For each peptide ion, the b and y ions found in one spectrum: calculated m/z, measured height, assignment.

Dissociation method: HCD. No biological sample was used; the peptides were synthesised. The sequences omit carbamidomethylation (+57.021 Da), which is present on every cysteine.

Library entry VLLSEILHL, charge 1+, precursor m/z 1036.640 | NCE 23
269.161	27	y2
382.245	31	y3
495.329	11	y4
542.318	13	b5
655.403	47	b6
711.404	6	y6
768.487	39	b7
824.488	8	y7
905.545	100	b8

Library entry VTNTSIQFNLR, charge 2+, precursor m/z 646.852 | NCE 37
175.119	38	y1
201.123	35	b2
288.203	14	y2
315.166	4	b3
402.246	18	y3
416.214	5	b4
549.314	48	y4
677.373	91	y5
790.457	65	y6
877.489	100	y7
978.537	53	y8
1092.580	58	y9
1193.627	15	y10

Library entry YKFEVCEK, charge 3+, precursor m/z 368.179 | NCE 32
147.113	33	y1
218.597	3	y3^2
268.131	5	y4^2
276.155	21	y2
284.642	2	b4^2
292.166	19	b2
436.186	100	y3
439.234	16	b3
470.234	5	y7^2
535.254	27	y4
568.277	9	b4
664.297	16	y5
811.365	20	y6

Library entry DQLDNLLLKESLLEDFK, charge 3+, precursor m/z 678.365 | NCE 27
147.113	3	y1
244.093	71	b2
294.181	19	y2
357.177	5	b3
409.208	5	y3
472.204	1	b4
538.251	7	y4
554.798	10	y9^2
611.340	7	y10^2
635.338	1	b11^2
651.335	12	y5
667.882	8	y11^2
699.331	2	b6
724.424	5	y12^2
764.419	5	y6
781.445	13	y13^2
812.415	1	b7
838.959	48	y14^2
851.451	7	y7
895.501	100	y15^2
925.499	1	b8
980.494	8	y8
1108.589	5	y9
1221.672	4	y10
1334.757	2	y11

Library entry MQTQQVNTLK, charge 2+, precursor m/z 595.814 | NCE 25
147.113	7	y1
260.106	59	b2
260.197	5	y2
361.154	10	b3
361.245	5	y3
466.264	6	y8^2
475.287	15	y4
489.213	2	b4
530.293	9	y9^2
574.356	13	y5
617.271	3	b5
702.414	19	y6
716.340	3	b6
830.473	22	y7
931.521	100	y8
1059.579	6	y9

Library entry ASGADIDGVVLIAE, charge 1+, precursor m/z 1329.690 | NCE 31
402.162	50	b5
515.246	42	b6
630.273	19	b7
687.294	36	b8
786.363	100	b9
885.431	70	b10
998.515	38	b11
1111.599	15	b12

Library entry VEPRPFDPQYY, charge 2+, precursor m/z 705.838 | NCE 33
182.081	27	y1
229.118	41	b2
345.145	49	y2
421.214	2	b7^2
469.740	2	b8^2
482.272	12	b4
533.769	6	b9^2
570.256	11	y4
591.783	3	y9^2
615.301	7	b10^2
726.393	9	b6
841.420	100	b7
929.404	2	y7
938.473	11	b8
1066.532	81	b9
1182.558	23	y9
1229.595	3	b10